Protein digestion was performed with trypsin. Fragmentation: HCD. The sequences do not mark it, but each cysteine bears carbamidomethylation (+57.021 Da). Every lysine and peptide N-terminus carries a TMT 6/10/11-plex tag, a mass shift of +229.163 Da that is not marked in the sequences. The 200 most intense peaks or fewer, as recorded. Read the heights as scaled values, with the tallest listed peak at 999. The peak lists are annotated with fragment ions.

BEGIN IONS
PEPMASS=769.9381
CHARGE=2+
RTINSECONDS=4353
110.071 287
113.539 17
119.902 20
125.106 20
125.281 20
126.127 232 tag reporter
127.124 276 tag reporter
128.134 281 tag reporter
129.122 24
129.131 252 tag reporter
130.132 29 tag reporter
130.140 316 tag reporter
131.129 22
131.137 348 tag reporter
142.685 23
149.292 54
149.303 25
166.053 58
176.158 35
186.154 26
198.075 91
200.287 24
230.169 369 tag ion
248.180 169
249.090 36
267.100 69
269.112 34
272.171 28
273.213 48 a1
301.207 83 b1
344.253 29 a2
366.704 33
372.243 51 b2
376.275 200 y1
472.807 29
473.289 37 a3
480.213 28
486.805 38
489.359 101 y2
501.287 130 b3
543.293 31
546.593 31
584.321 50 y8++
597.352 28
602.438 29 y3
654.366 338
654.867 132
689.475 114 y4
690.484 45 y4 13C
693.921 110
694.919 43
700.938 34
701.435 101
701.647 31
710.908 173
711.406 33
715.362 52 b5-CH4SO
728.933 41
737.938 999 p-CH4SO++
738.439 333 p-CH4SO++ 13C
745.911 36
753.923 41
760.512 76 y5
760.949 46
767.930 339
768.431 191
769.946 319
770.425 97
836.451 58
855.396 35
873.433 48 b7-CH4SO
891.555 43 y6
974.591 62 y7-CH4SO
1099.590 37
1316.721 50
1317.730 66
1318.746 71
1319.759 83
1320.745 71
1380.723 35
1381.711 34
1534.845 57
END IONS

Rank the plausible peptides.
AAEM[Oxidation]MASLLK
Probability: 0.95

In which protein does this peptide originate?
Kinesin-1 heavy chain (KIF5B, P33176, Homo sapiens), residues 551 to 560; it is shared, with other genes numbering 1.

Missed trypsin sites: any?
No missed sites.

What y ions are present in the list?
y1, y2, y3, y4, y5, y6 and y8.

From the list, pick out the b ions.
b1, b2 and b3.